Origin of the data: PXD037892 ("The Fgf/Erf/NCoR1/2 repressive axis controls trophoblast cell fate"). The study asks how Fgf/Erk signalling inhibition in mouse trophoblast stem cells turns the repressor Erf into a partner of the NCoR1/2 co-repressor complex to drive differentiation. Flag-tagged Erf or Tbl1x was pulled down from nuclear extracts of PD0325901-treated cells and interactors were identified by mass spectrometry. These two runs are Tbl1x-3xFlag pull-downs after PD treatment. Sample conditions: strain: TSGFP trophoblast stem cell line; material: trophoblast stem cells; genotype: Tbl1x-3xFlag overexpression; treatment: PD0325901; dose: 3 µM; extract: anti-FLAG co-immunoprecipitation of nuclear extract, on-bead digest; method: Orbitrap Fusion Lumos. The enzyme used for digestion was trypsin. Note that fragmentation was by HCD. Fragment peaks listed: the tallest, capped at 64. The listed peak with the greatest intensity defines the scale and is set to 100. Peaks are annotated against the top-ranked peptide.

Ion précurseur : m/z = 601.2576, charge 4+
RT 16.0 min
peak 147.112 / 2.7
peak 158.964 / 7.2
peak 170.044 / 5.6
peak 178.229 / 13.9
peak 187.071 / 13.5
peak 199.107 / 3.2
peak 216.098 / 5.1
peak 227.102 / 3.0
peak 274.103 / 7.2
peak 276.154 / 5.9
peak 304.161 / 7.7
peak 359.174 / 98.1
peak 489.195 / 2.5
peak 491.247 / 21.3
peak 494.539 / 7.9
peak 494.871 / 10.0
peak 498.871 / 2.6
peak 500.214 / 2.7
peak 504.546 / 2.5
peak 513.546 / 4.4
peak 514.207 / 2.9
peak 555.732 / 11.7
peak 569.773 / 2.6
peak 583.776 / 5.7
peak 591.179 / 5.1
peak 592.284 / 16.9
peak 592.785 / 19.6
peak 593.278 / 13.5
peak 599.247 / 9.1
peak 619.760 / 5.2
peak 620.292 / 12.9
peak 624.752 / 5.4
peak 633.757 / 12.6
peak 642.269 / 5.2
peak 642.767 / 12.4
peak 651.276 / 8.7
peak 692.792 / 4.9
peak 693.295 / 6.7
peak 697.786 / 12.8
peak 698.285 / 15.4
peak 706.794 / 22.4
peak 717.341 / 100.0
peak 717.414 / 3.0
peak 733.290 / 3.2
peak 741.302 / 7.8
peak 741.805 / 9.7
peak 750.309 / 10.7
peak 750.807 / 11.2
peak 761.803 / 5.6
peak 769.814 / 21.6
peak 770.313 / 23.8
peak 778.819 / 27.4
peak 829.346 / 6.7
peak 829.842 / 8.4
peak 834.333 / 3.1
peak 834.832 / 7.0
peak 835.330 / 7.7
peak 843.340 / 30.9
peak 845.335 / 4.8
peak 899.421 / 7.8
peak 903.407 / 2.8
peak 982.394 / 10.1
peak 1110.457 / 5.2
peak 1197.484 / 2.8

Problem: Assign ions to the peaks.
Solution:
ion	m/z
y1	147.112
internal GE	187.071
internal EP-28	199.107
a2	216.098
internal EP	227.102
internal SGE	274.103
y2	276.154
y6^2	359.174
y4	491.247
b9^2	555.732
b10^2	599.247
y5	620.292
b11-18^2	633.757
b11^2	642.767
b12-18^2	697.786
b12-17^2	698.285
b12^2	706.794
y6	717.341
b13-18^2	741.302
b13-18^2 iso1	741.805
b13^2	750.309
b13^2 iso1	750.807
b14-18^2	769.814
b14-17^2	770.313
b14^2	778.819
b15-18^2	834.333
b15-17^2	834.832
b15-17^2 iso1	835.330
b15^2	843.340
b7	845.335
y8	903.407
b8	982.394
b9	1110.457
b10	1197.484

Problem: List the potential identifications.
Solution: DQSDRQDHQSSQSGEPESQEK
Estimated probability: 99%
Lower-ranked matches: none in contention

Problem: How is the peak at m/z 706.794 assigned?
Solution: That's b12^2 at m/z 706.794, in other words the first 12 residues (DQSDRQDHQSSQ), charge 2+.

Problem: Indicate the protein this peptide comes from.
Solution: Pre-mRNA-splicing factor 38B (Prpf38b, Q80SY5), residues 513 to 533.

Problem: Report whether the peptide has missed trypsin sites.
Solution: missed=1; after R5.

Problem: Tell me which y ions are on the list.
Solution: y1, y2, y4, y5, y6 and y8.